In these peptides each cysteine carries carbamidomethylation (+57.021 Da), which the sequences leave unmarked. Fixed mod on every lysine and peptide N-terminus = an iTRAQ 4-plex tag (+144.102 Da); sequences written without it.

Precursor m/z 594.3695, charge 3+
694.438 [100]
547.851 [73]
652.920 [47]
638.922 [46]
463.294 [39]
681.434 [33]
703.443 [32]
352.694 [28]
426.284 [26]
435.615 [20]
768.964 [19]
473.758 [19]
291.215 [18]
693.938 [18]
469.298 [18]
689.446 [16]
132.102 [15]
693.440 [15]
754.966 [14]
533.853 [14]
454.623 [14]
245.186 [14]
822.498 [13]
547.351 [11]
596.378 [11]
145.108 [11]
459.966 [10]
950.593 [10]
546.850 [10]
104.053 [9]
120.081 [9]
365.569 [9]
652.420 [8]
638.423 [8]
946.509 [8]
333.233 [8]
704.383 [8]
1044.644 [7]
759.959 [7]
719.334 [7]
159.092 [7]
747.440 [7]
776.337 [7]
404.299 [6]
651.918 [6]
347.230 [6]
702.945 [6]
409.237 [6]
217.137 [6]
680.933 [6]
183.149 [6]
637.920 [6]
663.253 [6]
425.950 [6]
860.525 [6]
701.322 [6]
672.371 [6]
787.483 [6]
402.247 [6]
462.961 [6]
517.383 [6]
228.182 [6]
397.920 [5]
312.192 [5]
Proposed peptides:
1. KYLEKPITMLL, probability 99%
Mods: only the fixed ones | Elemental formula: C76[13C]9H145N16[15N]3O19S | Mass error: -1.7 ppm | Intensity explained: 38% | Bond coverage: 8 of 10 | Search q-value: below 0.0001 | From protein: Dihydrolipoyllysine-residue acetyltransferase component of pyruvate dehydrogenase complex, mitochondrial (Dlat, Q8BMF4) | Species: Mus musculus
Marked peaks: [(104.053, "immonium M"), (132.102, "y1"), (145.108, "tag ion"), (245.186, "y2"), (312.192, "internal PIT"), (347.230, "b3^2"), (547.851, "b5^2"), (596.378, "b6^2"), (652.920, "b7^2"), (694.438, "b8-H2O^2"), (703.443, "b8^2"), (759.959, "b9-H2O^2"), (768.964, "b9^2"), (822.498, "b4")]

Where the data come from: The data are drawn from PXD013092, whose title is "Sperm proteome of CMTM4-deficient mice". This sample is of Mus musculus origin. Protease: trypsin. Measured on Q Exactive.